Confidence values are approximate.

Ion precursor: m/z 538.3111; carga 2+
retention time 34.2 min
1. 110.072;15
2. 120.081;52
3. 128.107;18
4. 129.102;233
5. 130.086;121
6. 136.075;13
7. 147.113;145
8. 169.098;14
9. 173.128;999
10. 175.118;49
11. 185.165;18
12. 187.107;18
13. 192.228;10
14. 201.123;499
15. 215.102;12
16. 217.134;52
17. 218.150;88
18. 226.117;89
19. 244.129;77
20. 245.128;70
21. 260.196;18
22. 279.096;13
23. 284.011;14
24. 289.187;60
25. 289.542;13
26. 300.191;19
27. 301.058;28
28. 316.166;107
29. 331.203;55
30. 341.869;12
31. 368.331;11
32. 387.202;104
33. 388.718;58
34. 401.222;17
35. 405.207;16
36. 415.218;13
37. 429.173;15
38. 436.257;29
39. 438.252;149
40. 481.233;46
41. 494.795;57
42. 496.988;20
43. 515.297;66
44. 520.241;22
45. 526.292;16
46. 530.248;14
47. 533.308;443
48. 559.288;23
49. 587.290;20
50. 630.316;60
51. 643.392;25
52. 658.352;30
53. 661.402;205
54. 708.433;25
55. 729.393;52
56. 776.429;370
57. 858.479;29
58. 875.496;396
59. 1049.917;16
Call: SLVDKPFAAK - 99%
Mods: none | Intensity explained: 84% | Cleavages seen: 9 of 9 | Species: Homo sapiens | Observed mass: 1074.608 Da
Annotated peaks:
F immonium	120.08
y1-H2O	129.10
y1-NH3	130.09
y1	147.11
a2	173.13
int(VD-CO)	187.11
b2	201.12
int(VD)	215.10
int(PF-CO)	217.13
y2	218.15
int(DK)	244.13
int(PF)	245.13
y3	289.19
b3	300.19
int(PFA)	316.17
y6^2	331.20
int(PFAA)	387.20
y7^2	388.72
b4	415.22
y4	436.26
y8^2	438.25
y9^2	494.80
y5	533.31
y6	661.40
y7	776.43
y8	875.50

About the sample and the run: The origin of the sample is Homo sapiens. How were the ions fragmented? By HCD.